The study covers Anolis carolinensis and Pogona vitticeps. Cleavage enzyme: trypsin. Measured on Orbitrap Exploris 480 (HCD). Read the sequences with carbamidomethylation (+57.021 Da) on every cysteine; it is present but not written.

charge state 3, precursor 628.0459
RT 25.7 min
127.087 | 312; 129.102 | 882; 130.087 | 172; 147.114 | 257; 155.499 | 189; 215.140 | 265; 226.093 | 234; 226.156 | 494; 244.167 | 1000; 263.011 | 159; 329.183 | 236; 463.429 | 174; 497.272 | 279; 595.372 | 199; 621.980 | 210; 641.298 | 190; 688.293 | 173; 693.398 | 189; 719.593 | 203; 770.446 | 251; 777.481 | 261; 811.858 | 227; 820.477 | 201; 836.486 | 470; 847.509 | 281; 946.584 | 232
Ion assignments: 244.167 -> y2, 129.102 -> y1-H2O, 226.156 -> y2-H2O, 836.486 -> y8, 497.272 -> b5, 777.481 -> y15++, 147.114 -> y1, 770.446 -> b15++, 329.183 -> b3, 946.584 -> y9-H2O, 595.372 -> y11++, 693.398 -> b7, 130.087 -> y1-NH3
ID: KAEPAPVPKKPEPAVVPK (90%)
Chemical formula: C88H148N22O23
Precursor error: +3.8 ppm
Share of listed intensity explained: 64%
Bonds covered: 7 of 17
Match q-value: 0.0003
Protein's organism: Pogona vitticeps
Precursor neutral mass: 1881.116 Da